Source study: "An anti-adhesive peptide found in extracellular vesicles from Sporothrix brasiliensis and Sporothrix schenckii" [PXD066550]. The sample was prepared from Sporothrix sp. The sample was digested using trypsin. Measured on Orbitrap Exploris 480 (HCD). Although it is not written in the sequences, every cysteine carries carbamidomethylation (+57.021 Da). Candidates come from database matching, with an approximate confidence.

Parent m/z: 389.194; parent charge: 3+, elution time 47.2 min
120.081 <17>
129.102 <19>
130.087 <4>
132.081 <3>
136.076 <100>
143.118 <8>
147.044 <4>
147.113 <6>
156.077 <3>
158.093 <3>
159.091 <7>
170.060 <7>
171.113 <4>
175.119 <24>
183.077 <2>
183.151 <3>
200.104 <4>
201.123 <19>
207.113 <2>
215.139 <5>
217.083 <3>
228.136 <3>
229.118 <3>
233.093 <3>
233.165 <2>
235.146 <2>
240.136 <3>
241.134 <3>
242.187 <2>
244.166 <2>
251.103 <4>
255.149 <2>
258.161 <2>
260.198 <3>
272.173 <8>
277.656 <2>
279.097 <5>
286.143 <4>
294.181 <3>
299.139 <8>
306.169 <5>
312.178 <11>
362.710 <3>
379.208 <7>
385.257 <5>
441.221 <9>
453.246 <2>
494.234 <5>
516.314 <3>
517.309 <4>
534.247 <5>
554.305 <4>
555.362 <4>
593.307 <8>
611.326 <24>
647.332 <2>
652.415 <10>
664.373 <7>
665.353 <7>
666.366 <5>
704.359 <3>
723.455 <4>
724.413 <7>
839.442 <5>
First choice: YYDLGLEHR
Reliability: 99%
PTMs: none | Calculated mass: 1164.5564 Da | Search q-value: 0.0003 | From protein: Isocitrate dehydrogenase [NADP] (IDP2, A0ABP0DL58) | Observed mass: 1164.560 Da | Residues the ladder does not order: none
What each peak is:
136.076	Y immonium
611.326	y5
175.119	y1
201.123	internal-DL-CO
312.178	y2
441.221	y3
143.118	internal-LG-CO
299.139	a2
724.413	y6
279.097	internal-YD
839.442	y7
306.169	y5^2+
554.305	y4
171.113	internal-LG
251.103	internal-YD-CO
362.710	y6^2+
229.118	internal-DL
158.093	y1-NH3
277.656	y4^2+